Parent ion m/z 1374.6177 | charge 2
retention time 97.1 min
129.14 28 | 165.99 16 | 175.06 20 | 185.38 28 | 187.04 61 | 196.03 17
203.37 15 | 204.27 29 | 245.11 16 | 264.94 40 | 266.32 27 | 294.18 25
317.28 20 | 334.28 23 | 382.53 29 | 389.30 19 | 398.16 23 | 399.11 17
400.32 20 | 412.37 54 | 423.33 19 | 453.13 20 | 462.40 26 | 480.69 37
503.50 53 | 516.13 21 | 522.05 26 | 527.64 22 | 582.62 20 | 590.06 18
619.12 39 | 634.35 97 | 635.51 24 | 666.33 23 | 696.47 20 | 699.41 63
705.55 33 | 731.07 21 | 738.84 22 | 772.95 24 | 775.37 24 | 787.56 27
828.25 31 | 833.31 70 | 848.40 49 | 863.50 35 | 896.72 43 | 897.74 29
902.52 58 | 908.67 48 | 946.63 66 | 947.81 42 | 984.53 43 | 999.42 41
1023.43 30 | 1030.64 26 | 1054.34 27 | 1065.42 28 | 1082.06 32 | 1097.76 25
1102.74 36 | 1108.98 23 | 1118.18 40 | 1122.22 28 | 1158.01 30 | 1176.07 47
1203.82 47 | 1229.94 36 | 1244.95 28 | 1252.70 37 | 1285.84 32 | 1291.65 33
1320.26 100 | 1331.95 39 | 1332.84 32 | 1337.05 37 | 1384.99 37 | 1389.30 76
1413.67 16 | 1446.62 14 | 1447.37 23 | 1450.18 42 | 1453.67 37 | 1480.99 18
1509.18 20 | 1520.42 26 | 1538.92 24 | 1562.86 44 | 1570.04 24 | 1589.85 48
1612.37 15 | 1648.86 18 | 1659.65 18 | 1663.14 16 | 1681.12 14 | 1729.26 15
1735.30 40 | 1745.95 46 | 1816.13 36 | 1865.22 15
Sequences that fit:
#1 TYFFSAESPEEQEAWIQAMGEAAR (99%)
Chemical formula: C122H174N30O41S; Monoisotopic mass: 2747.2173 Da; Cleavages seen: 13 of 23; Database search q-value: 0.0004; Species: Mus musculus; Measured neutral mass: 2747.221 Da; Order not fixed by the main ion series: T1-F3, F4-S8, Q12-E13, A14-W15, G20-E21
Interpreted peaks:
y1: 175.06
y3: 317.28
y5: 503.50
y6: 634.35
y7: 705.55
y8: 833.31
y9: 946.63
y11: 1203.82
y13++: 731.07
y14: 1589.85
y16: 1816.13
y16++: 908.67
b3: 412.37
b9: 1030.64
b6-H2O: 699.41
y6 iso1: 635.51
y9 iso1: 947.81

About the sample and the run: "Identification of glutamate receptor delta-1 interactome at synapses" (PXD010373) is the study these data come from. The sample was taken from Mus musculus. Sample details: strain: Swiss; material: brain synaptic membrane fraction; time: postnatal day 15; extract: immunoprecipitation, on-bead tryptic digest. The proteins were cleaved with trypsin. Mass spectrometer Orbitrap Fusion Lumos, fragmentation HCD. Expect fragment mass errors of up to 0.5 m/z.